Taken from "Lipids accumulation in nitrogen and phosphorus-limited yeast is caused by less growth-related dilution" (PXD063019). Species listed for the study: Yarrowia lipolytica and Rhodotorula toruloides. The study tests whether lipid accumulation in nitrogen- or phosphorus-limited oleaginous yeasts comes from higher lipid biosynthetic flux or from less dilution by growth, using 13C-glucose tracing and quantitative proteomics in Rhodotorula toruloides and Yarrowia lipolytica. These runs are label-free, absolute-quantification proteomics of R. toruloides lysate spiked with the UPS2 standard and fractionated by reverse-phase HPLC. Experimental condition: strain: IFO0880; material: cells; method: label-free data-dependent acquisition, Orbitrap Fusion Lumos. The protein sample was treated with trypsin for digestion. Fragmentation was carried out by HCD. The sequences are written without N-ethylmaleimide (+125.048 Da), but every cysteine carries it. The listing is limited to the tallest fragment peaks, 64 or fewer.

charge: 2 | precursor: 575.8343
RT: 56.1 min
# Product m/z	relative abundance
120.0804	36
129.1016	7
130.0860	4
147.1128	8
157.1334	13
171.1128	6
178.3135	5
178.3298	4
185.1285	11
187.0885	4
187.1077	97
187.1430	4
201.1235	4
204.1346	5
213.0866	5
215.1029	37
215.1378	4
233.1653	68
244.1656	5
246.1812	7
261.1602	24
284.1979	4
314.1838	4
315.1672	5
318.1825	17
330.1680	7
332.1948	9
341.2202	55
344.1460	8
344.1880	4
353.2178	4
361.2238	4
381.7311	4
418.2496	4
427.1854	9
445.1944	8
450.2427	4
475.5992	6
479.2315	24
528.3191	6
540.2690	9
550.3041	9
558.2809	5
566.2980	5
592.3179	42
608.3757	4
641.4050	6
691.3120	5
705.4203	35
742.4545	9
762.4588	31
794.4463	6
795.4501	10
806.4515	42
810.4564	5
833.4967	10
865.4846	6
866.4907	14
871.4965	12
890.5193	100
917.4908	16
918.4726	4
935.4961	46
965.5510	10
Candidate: FLGAGPPGLPPK
Confidence in the match: 0.99
Monoisotopic mass: 1149.6546 Da
Error: -0.5 ppm
Explained intensity: 43%
Backbone bonds with an ion: 8 of 11
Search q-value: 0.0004
Order taken from the database: F1-L2, P7-L9
Matched peaks: 120.0804 -> imm. F | 129.1016 -> y1-H2O | 130.0860 -> y1-NH3 | 147.1128 -> y1 | 171.1128 -> int. LG | 233.1653 -> a2 | 244.1656 -> y2 | 261.1602 -> b2 | 318.1825 -> b3 | 341.2202 -> y3 | 353.2178 -> y7++ | 381.7311 -> y8++ | 608.3757 -> y6 | 705.4203 -> y7 | 762.4588 -> y8 | 810.4564 -> b9 | 833.4967 -> y9 | 890.5193 -> y10